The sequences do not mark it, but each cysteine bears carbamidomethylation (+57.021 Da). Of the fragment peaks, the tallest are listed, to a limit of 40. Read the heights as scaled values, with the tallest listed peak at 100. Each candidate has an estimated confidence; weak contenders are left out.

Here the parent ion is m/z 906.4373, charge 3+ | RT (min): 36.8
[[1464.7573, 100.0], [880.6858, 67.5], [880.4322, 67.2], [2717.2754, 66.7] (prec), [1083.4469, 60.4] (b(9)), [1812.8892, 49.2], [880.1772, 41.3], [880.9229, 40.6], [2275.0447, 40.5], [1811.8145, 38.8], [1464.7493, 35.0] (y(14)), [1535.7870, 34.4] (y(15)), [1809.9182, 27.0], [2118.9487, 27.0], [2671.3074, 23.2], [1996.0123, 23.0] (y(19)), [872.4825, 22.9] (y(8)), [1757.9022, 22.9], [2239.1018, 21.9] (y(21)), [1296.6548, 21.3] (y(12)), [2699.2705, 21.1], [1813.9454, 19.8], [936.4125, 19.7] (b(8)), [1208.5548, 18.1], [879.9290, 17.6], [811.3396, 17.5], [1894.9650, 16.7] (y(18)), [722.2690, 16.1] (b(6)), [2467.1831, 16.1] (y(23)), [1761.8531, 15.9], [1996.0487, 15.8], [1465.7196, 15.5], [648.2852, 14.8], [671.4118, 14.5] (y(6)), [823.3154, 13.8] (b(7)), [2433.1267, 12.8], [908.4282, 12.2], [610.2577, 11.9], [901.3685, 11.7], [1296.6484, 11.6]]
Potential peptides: {"YSNNNETIM(ox)VAPAGGFYSNPELGKK": 0.90}
Mass error: +3.6 ppm | Explained intensity: 33% | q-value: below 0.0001 | Stretches of unproven order: Y1-S2, N5-E6, P12-A13, G14-Y17, S18-N19, P20-K25

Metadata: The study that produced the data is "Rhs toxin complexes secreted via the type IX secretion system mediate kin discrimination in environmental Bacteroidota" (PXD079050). Source organism: Chryseobacterium nematophagum. Recorded for this sample: material: culture supernatant (secreted proteins); genotype: wild type; time: overnight culture; extract: TCA precipitation. Digestion was done with trypsin. MS used: timsTOF HT.